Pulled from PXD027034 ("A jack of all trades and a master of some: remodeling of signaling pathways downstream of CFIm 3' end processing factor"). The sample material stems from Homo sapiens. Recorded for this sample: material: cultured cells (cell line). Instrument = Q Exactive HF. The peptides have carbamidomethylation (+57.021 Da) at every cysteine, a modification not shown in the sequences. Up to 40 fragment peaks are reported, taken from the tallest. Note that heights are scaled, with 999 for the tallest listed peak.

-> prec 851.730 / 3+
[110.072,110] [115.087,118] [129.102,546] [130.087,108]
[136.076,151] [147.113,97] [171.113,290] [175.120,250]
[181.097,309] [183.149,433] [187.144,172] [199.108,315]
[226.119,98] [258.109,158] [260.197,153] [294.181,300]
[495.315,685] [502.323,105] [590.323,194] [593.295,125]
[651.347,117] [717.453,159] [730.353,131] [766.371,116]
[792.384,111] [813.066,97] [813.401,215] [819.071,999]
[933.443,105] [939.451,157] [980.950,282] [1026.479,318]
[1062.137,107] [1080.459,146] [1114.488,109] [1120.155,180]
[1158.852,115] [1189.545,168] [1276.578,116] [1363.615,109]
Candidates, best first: unassigned
Measured neutral mass: 2552.168 Da